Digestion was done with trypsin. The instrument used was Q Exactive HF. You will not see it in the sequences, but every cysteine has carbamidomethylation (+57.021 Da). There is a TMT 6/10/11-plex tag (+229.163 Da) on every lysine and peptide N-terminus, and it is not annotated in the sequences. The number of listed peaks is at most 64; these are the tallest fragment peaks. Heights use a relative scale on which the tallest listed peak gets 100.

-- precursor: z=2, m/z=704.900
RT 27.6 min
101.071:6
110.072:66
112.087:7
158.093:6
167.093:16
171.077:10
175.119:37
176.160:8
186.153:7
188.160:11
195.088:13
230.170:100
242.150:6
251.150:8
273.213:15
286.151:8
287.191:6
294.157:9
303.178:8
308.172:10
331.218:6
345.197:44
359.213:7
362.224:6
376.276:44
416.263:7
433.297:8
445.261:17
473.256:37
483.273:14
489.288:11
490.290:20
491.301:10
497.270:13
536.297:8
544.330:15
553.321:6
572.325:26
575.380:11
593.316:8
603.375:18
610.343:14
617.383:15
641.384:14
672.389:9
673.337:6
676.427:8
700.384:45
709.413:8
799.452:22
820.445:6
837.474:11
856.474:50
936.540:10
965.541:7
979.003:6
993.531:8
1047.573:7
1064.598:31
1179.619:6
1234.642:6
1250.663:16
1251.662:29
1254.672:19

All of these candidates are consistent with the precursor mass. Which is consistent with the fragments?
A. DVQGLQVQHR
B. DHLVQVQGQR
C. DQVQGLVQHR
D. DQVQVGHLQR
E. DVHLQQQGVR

The answer is D.

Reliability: high
Ions assigned: y1 at 175.12, y2 at 303.18, y3 at 416.26, y4 at 553.32, y5 at 610.34, y6 at 709.41, y7 at 837.47, y8 at 936.54, y9 at 1064.60, b1 at 345.20, b2 at 473.26, b3 at 572.33, b4 at 700.38, b5 at 799.45, b6 at 856.47, b7 at 993.53, b7²⁺ at 497.27, y1-NH3 at 158.09, y2-NH3 at 286.15, y4-NH3 at 536.30, y5-NH3 at 593.32, y7-NH3 at 820.45, y9-NH3 at 1047.57, a2 at 445.26, a3 at 544.33, a4 at 672.39, a7 at 965.54, internal GH-CO at 167.09, internal GH at 195.09, internal LQ at 242.15, internal HL at 251.15, internal VGH at 294.16, internal GHL at 308.17, imm. Q at 101.07, imm. H at 110.07, imm. R-NH3 at 112.09, cleaved tag at 230.17